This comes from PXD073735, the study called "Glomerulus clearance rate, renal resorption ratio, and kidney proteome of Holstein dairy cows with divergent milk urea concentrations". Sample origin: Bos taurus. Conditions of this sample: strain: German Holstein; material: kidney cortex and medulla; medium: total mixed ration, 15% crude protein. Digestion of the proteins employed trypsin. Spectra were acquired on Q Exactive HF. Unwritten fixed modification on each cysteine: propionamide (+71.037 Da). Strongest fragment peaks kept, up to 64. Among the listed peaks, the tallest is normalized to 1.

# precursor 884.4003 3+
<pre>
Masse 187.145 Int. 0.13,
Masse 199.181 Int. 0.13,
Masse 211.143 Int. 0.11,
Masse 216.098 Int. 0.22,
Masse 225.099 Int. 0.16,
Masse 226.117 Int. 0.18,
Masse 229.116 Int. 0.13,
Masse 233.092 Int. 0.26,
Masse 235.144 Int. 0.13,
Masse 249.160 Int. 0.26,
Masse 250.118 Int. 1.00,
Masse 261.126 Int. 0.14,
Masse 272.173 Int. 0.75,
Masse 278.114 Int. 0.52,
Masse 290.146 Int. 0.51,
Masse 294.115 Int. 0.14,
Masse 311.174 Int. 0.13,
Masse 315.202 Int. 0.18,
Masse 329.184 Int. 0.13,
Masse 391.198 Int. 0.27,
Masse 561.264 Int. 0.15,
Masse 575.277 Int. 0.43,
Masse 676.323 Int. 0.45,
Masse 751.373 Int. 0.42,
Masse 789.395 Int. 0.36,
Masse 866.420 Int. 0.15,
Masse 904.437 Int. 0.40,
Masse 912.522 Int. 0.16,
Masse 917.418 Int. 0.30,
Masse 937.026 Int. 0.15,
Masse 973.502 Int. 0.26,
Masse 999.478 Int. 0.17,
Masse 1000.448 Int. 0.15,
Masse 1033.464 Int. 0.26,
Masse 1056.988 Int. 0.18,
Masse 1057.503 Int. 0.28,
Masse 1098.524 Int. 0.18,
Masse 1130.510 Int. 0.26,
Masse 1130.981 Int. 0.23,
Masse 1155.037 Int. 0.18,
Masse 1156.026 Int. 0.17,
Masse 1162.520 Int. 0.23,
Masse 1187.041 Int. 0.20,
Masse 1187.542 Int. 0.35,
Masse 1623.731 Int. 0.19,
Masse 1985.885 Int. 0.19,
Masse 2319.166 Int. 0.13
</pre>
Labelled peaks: y2+ +DR = 290.146, y5+ +GID = 575.277, y6+ +T = 676.323, y7+ +L = 789.395, y8+ +D = 904.437, y9+ +E = 1033.464, y10+ +E = 1162.520, y14+ = 1623.731, y17++ +FQV = 999.478, y18++ +D = 1056.988, y19++ +M[Oxidation] = 1130.510, y20++ +I = 1187.041, b2+ +NY = 278.114, b3+ +I = 391.198, y16-NH3++ = 917.418, a2+ = 250.118, int(DL) = 229.116, int(IM[Oxidation]) = 261.126, y20++ isotope = 1187.542
ID: NYIM[Oxidation]DFQVGKEFEEDLTGIDDR picked at isotope +1
Confidence: 0.90
Calculated mass: 2649.1905 Da
Share of listed intensity explained: 53%
Backbone bonds with an ion: 12 of 21
Protein: Retinol-binding protein 1 (RBP1, P02694)
Residues: 60-81
Neutral mass: 2650.179 Da (M+1 peak)
Order taken from the database: N1-Y2, F6-V8, G9-F12, G18-D20, D21-R22